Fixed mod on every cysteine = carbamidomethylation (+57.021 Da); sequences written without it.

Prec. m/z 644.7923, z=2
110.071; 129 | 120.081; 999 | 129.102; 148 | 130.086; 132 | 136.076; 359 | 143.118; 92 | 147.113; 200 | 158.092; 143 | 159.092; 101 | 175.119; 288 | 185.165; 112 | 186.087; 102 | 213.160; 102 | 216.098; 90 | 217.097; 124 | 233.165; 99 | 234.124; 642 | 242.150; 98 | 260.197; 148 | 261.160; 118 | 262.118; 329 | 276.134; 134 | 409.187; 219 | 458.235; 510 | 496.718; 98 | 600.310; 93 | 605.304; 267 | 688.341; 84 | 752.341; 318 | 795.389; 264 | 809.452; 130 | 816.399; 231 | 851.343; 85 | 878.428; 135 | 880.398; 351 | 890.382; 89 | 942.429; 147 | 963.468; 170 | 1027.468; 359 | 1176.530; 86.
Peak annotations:
F immonium 120.081
y1-NH3 158.092
y1 175.119
a2 234.124
b2 262.118
int. FQ 276.134
b3 409.187
y4 458.235
y5 605.304
y6-CH4SO 688.341
y6 752.341
y7-CH4SO 816.399
y7 880.398
y8-CH4SO 963.468
y8 1027.468
Assignment: NFFQM[+15.9949]FPADR (99%)
Molecular formula: C59H81N15O16S | Theoretical neutral mass: 1287.5706 Da | Share of listed intensity explained: 61% | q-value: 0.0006 | Protein: 1-phosphatidylinositol 4,5-bisphosphate phosphodiesterase beta-2 (PLCB2, Q00722) | Organism: Homo sapiens | Neutral mass: 1287.570 Da

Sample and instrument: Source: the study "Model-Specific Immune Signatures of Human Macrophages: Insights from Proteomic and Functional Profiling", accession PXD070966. In terms of species, the sample is from Homo sapiens. Experimental condition: material: PBMC-derived macrophages; treatment: IFN-gamma; dose: 10 ng/mL; time: 48 h; medium: RPMI-1640 with 5% human serum and M-CSF. Cleavage enzyme: trypsin. Mass spectrometer Orbitrap Exploris 480, fragmentation HCD.